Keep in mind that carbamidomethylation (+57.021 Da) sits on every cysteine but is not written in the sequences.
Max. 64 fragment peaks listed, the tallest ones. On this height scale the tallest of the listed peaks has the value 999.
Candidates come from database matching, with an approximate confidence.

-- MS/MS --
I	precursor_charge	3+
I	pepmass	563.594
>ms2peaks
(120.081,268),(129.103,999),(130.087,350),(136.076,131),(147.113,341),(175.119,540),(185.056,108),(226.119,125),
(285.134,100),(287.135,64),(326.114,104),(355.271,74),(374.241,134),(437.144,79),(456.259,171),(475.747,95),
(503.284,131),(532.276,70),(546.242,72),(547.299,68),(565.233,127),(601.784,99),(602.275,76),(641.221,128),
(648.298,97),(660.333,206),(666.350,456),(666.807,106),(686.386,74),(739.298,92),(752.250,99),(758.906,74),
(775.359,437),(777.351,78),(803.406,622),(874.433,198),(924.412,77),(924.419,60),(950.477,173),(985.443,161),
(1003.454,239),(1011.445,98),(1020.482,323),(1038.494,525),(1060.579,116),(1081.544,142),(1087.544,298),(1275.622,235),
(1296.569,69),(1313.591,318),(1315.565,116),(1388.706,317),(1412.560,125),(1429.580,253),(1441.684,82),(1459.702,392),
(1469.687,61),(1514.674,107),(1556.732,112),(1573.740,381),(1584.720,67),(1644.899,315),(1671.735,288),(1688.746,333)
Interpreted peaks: 147.11 y1, 374.24 y4, 503.28 y5, 666.35 y6, 803.41 y7, 950.48 y8, 475.75 y8²⁺, 1087.54 y9, 601.78 y10²⁺, 1459.70 y12, 1573.74 y13, 739.30 b6, 1429.58 b12, 129.10 y1-H2O, 130.09 y1-NH3, 1313.59 y11-H2O, 1441.68 y12-H2O, 1556.73 y13-NH3, 1412.56 b12-NH3, 120.08 imm. F, 136.08 imm. Y
Top candidate: DNKEDHFHYEGGIK [almost certain]
Mods: none | Chemical formula: C74H105N21O25 | Calculated monoisotopic mass: 1687.7590 Da | Explained intensity: 46% | Backbone bonds with an ion: 11 of 13 | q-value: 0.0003 | Measured neutral mass: 1687.760 Da

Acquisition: The sample comes from Enterobacter cloacae. The sample: strain: ATCC 23355; material: cell lysate; extract: streptavidin enrichment of click-labelled proteins. enzyme=trypsin. Analysis was carried out on Q Exactive Plus. These are deconvoluted peaks, so an ion of higher charge, the precursor included, can appear at its 1+ m/z.